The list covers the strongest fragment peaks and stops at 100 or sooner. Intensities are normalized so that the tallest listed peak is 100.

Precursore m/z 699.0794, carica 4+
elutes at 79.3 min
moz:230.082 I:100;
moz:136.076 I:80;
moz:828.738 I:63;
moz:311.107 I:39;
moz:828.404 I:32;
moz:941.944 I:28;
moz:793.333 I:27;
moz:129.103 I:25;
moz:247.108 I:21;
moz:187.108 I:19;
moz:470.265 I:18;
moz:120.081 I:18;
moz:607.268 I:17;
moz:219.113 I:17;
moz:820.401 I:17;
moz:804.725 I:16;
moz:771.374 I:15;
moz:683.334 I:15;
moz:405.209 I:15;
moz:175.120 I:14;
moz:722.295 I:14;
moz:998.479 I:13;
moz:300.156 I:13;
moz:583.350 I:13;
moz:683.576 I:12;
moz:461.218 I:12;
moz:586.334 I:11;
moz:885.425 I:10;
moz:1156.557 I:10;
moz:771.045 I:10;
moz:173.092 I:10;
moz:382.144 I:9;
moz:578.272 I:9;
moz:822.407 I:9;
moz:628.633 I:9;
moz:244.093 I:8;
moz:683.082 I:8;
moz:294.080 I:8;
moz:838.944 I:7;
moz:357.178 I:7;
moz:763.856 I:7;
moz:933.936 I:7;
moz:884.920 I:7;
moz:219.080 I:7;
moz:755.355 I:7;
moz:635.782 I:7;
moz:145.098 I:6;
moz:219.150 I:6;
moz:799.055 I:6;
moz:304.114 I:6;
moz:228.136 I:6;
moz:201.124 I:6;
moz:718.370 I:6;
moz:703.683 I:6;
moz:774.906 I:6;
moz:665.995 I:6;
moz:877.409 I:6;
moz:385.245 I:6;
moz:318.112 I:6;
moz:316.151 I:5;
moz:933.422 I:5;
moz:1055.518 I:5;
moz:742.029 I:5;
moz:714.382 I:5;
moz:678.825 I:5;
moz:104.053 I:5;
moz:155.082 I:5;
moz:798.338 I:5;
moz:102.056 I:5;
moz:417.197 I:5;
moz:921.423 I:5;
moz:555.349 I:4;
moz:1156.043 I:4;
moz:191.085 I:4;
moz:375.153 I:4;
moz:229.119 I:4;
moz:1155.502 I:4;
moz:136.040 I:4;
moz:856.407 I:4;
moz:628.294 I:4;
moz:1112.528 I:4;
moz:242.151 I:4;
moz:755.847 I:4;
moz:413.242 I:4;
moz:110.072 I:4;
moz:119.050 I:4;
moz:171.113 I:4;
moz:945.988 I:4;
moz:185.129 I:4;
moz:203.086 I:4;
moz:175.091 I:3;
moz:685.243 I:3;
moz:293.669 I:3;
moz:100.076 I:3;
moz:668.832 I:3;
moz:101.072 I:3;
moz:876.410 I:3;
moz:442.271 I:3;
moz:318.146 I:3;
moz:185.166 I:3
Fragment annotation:
immonium Y	136.076
y22^3 M+1	828.738
b2	311.107
y22^3	828.404
y16^2	941.944
y7	793.333
b2-64	247.108
immonium F	120.081
y5	607.268
y14^2	820.401
y21^3	804.725
y20^3 M+1	771.374
prec-64^4 M+1	683.334
y3	405.209
y1	175.120
y6	722.295
y17^2	998.479
y8^2	461.218
y15^2 M+1	885.425
y20^3	771.045
internal AT	173.092
b3	382.144
y10^2	578.272
y16^3 M+1	628.633
internal NE	244.093
prec-64^4	683.082
internal LNE	357.178
y13^2	763.856
y15^2	884.920
internal M[Oxidation]A	219.080
y13-17^2	755.355
y11^2	635.782
internal AT-28	145.098
internal TSD	304.114
internal LN	228.136
internal DL-28	201.124
y18^3	703.683
y17^3	665.995
y23^3	877.409
internal SDL	316.151
y16-17^2	933.422
y19^3	742.029
immonium M	104.053
internal AT-18	155.082
b7	798.338
immonium E	102.056
internal TSDL	417.197
y8	921.423
y20^2	1156.043
internal M[Oxidation]A-28	191.085
internal ATSD	375.153
internal DL	229.119
y16^3	628.294
y19^2	1112.528
internal LQ	242.151
b6	685.243
immonium Q	101.072
y15-17^2	876.410
b3-64	318.146
Best match: YM[Oxidation]ATSDLLNELQKDSFKADSDTER
Chance of being right: 0.99
Next best: none in contention
Mods: oxidation on M2
Elemental formula: C117H185N31O46S
Intensity explained: 64%
Cleavages seen: 19 of 23
Neutral mass: 2792.288 Da
Order not fixed by the main ion series: Q12-K13, S15-F16, S20-D21, T22-E23

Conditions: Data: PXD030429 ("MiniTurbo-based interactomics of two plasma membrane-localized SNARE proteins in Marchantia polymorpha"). In terms of species, the sample is from Marchantia polymorpha. Proteins were subjected to digestion with trypsin. Acquisition details: instrument Q Exactive, fragmentation HCD.